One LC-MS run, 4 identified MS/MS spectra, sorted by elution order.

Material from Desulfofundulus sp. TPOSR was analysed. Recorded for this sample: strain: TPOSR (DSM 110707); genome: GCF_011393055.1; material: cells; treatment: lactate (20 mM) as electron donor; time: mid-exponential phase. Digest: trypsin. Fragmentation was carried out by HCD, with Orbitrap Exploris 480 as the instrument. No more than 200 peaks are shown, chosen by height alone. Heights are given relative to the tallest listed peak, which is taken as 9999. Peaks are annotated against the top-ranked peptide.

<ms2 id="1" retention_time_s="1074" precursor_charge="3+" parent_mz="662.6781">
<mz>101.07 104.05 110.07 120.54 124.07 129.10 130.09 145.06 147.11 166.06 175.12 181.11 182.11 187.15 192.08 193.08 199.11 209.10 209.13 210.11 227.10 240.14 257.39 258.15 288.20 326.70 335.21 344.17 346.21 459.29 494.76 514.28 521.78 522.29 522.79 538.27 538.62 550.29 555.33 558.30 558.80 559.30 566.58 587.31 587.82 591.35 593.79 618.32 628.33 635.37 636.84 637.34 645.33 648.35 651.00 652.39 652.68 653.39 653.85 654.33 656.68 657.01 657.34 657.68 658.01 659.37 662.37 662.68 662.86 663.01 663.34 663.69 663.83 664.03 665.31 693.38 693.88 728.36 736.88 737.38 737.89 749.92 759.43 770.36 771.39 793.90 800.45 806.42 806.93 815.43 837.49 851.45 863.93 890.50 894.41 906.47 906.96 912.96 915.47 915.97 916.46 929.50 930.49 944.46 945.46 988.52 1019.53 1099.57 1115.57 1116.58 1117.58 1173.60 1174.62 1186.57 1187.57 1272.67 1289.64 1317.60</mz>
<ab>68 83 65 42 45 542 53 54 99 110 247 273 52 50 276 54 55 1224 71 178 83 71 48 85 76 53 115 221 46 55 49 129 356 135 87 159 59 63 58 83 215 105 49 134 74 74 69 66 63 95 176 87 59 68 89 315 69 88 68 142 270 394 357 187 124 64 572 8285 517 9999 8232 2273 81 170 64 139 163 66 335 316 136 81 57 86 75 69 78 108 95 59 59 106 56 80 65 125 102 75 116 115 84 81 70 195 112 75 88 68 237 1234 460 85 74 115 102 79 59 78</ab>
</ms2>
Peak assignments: 175.12 [y_1], 459.29 [y_3], 335.21 [y_5^2+], 800.45 [y_6], 521.78 [y_9^2+], 736.88 [y_13^2+], 145.06 [b_2], 514.28 [b_6], 815.43 [b_9], 944.46 [b_10], 1186.57 [b_13], 593.79 [b_13^2+], 1317.60 [b_14], 906.47 [b_18^2+], 555.33 [y_4-17], 652.39 [y_5-17], 326.70 [y_5-17^2+], 728.36 [y_13-17^2+], 806.42 [y_14-17^2+], 912.96 [y_17-17^2+], 656.68 [p-18^3+], 657.01 [p-17^3+], 662.68 [p^3+], 101.07 [imm Q], 104.05 [imm M], 522.29 [y_9^2+ isotope], 657.34 [p-17^3+ isotope], 657.68 [p-17^3+ 2nd isotope], 663.01 [p^3+ isotope], 663.34 [p^3+ 2nd isotope], 737.38 [y_13^2+ isotope], 737.89 [y_13^2+ 2nd isotope], 806.93 [y_14-17^2+ isotope], 945.46 [b_10 isotope], 1187.57 [b_13 isotope]
Match: SGGGVRPGFEGGQMPLQRR
Match confidence: high
Alternatives: none in contention
Cleavages seen: 8 of 18
Likely co-fragmented peptide: KEETIIVGGAGSQDKINAR (3+), giving 258.15 [b_2], 988.52 [y_9], 1116.58 [y_11], 1173.60 [y_12], 1272.67 [y_13]

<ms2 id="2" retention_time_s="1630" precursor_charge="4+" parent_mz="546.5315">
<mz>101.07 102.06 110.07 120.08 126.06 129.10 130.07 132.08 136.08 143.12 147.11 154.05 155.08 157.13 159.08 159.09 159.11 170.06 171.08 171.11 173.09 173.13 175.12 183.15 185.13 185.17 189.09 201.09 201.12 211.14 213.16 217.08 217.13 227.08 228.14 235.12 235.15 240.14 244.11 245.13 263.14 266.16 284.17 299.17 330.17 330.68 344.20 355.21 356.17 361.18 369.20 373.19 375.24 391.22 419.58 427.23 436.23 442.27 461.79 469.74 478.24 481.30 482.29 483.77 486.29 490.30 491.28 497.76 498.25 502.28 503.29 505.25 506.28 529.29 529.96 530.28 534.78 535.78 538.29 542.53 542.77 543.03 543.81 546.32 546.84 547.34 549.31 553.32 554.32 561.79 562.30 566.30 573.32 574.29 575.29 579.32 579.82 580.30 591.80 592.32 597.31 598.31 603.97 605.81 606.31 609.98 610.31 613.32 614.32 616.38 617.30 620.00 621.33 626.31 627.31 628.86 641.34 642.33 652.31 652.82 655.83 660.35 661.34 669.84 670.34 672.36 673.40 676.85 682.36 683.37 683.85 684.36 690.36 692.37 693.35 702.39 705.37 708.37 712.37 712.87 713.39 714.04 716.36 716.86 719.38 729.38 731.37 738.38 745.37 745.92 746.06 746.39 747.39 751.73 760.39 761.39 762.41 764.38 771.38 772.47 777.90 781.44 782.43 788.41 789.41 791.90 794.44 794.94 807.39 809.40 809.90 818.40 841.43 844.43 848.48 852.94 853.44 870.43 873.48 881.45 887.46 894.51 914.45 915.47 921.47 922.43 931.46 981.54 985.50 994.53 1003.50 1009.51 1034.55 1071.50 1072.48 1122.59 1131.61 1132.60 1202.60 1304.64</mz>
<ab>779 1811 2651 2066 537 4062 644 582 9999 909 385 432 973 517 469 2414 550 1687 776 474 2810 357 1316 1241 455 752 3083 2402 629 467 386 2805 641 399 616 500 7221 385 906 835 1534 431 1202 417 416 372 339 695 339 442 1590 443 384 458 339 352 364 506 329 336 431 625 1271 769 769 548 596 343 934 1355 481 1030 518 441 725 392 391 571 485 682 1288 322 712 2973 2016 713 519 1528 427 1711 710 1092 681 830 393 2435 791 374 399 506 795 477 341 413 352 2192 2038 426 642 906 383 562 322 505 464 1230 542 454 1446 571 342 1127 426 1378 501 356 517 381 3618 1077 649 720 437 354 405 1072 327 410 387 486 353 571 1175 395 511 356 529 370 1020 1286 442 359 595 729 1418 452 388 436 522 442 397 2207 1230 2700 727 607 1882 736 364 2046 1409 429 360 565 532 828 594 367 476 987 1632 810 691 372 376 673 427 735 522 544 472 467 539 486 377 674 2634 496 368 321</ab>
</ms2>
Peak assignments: 175.12 [y_1], 369.20 [y_3], 482.29 [y_4], 553.32 [y_5], 682.36 [y_6], 781.44 [y_7], 391.22 [y_7^2+], 894.51 [y_8], 981.54 [y_9], 491.28 [y_9^2+], 771.38 [y_15^2+], 201.09 [b_2], 729.38 [b_7], 807.39 [b_16-17^2+], 173.09 [a_2], 102.06 [imm E], 110.07 [imm H], 683.37 [y_6 isotope], 684.36 [y_6 2nd isotope]
Match: AEAEKISATDDASLVEALGHR
Match confidence: very high
Alternatives: none in contention
Cleavages seen: 11 of 20

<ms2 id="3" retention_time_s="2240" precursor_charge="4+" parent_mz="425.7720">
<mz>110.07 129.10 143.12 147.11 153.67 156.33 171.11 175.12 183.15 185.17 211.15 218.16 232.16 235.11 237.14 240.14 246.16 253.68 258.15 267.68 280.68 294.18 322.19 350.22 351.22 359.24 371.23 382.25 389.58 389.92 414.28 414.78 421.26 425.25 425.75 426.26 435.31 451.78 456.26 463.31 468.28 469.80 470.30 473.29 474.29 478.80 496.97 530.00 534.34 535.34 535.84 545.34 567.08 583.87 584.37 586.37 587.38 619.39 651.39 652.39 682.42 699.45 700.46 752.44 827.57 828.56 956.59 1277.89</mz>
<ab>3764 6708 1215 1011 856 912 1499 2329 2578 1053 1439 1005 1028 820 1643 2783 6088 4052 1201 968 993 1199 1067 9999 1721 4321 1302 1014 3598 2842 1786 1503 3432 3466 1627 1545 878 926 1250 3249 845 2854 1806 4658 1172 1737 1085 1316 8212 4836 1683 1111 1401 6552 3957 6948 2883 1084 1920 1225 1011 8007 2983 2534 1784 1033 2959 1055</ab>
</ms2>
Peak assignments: 175.12 [y_1], 246.16 [y_2], 359.24 [y_3], 473.29 [y_4], 586.37 [y_5], 699.45 [y_6], 414.28 [y_7^2+], 956.59 [y_8], 478.80 [y_8^2+], 583.87 [y_10^2+], 389.58 [y_10^3+], 619.39 [y_11^2+], 350.22 [b_3], 463.31 [b_4], 232.16 [b_4^2+], 534.34 [b_5], 267.68 [b_5^2+], 456.26 [y_4-17], 682.42 [y_6-17], 469.80 [y_8-18^2+], 185.17 [a_2], 435.31 [a_4], 183.15 [int(PL-28)], 211.15 [int(PL)], 237.14 [int(VH)], 240.14 [int(EK-18)], 258.15 [int(EK)], 322.19 [int(HIA)], 371.23 [int(LEK)], 421.26 [int(VHIA)], 110.07 [imm H], 351.22 [b_3 isotope], 389.92 [y_10^3+ isotope], 414.78 [y_7^2+ isotope], 470.30 [y_8-18^2+ isotope], 474.29 [y_4 isotope], 535.34 [b_5 isotope], 584.37 [y_10^2+ isotope], 700.46 [y_6 isotope]
Match: LVHIAPLEKLLNIAR
Match confidence: very high
Alternatives: none in contention
Cleavages seen: 11 of 14

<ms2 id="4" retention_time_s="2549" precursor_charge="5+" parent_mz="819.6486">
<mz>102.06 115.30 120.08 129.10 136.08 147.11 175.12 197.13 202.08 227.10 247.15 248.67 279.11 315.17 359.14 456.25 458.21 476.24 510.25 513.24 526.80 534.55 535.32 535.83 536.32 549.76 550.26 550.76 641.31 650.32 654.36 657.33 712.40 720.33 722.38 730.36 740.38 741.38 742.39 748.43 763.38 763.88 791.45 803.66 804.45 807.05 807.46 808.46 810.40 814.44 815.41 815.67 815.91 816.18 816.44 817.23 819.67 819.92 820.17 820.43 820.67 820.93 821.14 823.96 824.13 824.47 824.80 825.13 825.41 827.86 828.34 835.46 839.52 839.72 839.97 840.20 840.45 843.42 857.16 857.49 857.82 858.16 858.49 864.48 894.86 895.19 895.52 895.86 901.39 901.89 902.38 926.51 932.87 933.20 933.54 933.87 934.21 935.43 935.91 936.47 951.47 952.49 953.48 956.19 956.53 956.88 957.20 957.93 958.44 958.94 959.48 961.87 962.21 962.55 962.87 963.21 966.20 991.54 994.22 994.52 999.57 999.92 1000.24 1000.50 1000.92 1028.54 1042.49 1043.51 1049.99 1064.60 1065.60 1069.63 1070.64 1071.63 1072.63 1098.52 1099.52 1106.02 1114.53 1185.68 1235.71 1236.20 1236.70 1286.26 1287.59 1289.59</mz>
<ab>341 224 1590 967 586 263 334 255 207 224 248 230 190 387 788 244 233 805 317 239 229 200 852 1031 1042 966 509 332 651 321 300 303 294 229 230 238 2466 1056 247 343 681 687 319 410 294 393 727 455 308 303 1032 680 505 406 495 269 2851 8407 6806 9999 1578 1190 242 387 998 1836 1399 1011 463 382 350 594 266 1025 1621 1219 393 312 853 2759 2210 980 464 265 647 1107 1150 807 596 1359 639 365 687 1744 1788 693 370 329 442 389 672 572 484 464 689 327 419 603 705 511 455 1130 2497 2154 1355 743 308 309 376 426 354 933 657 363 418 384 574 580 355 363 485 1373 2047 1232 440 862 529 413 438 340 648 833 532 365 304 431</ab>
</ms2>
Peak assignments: 175.12 [y_1], 1064.60 [y_18^2+], 1235.71 [y_21^2+], 824.13 [y_21^3+], 857.16 [y_22^3+], 894.86 [y_23^3+], 932.87 [y_24^3+], 961.87 [y_25^3+], 999.57 [y_26^3+], 247.15 [b_2], 513.24 [b_4], 641.31 [b_5], 740.38 [b_6], 951.47 [b_9], 476.24 [b_9^2+], 1098.52 [b_10], 549.76 [b_10^2+], 763.38 [b_14^2+], 722.38 [b_6-18], 315.17 [int(ISN)], 359.14 [int(PGGM(ox))], 102.06 [imm E], 120.08 [imm F], 550.26 [b_10^2+ isotope], 550.76 [b_10^2+ 2nd isotope], 741.38 [b_6 isotope], 742.39 [b_6 2nd isotope], 763.88 [b_14^2+ isotope], 824.47 [y_21^3+ isotope], 824.80 [y_21^3+ 2nd isotope], 895.19 [y_23^3+ isotope], 895.52 [y_23^3+ 2nd isotope], 895.86 [y_23^3+ 3rd isotope], 933.20 [y_24^3+ isotope], 933.54 [y_24^3+ 2nd isotope], 933.87 [y_24^3+ 3rd isotope], 962.21 [y_25^3+ isotope], 962.55 [y_25^3+ 2nd isotope], 1099.52 [b_10 isotope], 1236.20 [y_21^2+ isotope], 1236.70 [y_21^2+ 2nd isotope]
Match: VFEHQVPGGM(ox)ISNLVTQLEEQKALHRLPEVLAEIPR
Match confidence: high
Alternatives: none in contention
Cleavages seen: 13 of 35